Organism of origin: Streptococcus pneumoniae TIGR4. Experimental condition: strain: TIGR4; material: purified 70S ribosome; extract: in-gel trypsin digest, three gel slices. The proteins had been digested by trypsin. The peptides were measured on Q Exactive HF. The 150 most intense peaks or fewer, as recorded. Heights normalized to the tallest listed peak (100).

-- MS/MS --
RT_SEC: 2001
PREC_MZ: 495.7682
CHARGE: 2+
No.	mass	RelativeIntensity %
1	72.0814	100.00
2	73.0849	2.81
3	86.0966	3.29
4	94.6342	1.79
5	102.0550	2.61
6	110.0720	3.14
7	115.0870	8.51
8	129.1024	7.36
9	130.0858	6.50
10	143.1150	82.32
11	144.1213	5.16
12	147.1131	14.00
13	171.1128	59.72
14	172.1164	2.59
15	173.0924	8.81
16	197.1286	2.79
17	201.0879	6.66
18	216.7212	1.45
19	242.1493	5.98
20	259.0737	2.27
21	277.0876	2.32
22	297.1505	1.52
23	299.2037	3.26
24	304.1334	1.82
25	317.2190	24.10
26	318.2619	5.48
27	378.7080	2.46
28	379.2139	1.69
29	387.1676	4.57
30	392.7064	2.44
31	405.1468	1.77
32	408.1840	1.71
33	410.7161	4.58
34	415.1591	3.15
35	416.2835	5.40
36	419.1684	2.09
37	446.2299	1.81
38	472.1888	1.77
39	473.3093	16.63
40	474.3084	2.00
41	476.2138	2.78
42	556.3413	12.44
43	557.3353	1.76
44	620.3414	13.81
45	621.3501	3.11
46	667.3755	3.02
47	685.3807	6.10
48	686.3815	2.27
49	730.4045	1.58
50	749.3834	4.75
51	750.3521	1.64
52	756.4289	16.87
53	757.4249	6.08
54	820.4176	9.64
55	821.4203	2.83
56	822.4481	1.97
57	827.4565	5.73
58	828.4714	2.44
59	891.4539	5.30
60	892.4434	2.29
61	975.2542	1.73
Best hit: VAAEM[Oxidation]GVGIK
Estimated probability: 0.99
Other possibilities: nothing close
Modified residues: oxidation on M5
Chemical formula: C42H75N11O14S
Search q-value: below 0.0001
Neutral mass: 989.522 Da
Residues the ladder does not order: G8-I9
Identified fragments: 72.08 -> V immonium, 73.08 -> V immonium M+1, 86.10 -> L/I immonium, 102.06 -> E immonium, 129.10 -> y1-H2O, 130.09 -> y1-NH3, 143.12 -> a2, 147.11 -> y1, 171.11 -> b2, 172.12 -> b2 M+1, 173.09 -> int AE-CO, 201.09 -> int AE, 242.15 -> b3, 304.13 -> int M[Oxidation]GV, 317.22 -> y3, 410.72 -> y8++, 416.28 -> y4, 446.23 -> y9++, 473.31 -> y5, 474.31 -> y5 M+1, 556.34 -> y6-CH4SO, 620.34 -> y6, 621.35 -> y6 M+1, 749.38 -> y7, 820.42 -> y8, 821.42 -> y8 M+1, 827.46 -> y9-CH4SO, 891.45 -> y9